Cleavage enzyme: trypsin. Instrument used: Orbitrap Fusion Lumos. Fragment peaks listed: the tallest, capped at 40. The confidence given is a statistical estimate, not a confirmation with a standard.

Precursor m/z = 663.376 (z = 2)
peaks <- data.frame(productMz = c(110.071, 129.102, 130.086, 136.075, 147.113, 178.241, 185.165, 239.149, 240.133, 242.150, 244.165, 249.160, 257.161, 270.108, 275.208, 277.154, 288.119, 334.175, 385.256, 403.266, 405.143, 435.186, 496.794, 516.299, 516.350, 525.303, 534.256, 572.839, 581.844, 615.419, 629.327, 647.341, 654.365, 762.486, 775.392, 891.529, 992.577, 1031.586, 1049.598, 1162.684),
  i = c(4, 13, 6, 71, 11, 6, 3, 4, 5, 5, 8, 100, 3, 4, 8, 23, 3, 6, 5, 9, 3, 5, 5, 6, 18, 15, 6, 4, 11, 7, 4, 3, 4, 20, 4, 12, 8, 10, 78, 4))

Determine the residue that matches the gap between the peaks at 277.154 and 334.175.
With a residue mass of 57.021, glycine (G) matches the gap of 57.021.

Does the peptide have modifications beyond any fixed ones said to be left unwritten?
No reportable modification.

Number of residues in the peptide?
The peptide has 11 residues.

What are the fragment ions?
y1-H2O: 129.10
y1-NH3: 130.09
immonium Y: 136.08
y1: 147.11
int(LQ): 242.15
a2: 249.16
int(QK): 257.16
int(GTE-H2O): 270.11
y2: 275.21
b2: 277.15
int(GTE): 288.12
b3: 334.18
y3-H2O: 385.26
y3: 403.27
int(GTEF): 435.19
y8^2: 496.79
y9-H2O^2: 516.30
y4: 516.35
y9^2: 525.30
y10-H2O^2: 572.84
y10^2: 581.84
y5: 615.42
p-H2O^2: 654.37
y6: 762.49
y7: 891.53
y8: 992.58
y9-H2O: 1031.59
y9: 1049.60
y10: 1162.68

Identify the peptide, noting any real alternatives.
YLGTEFVLQKK
Confidence in the match: 0.99
Competing matches: none close

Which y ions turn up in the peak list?
y1, y2, y3, y4, y5, y6, y7, y8, y9 and y10.

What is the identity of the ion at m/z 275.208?
It is y2 at m/z 275.208: the last 2 residues (KK), charge 1+.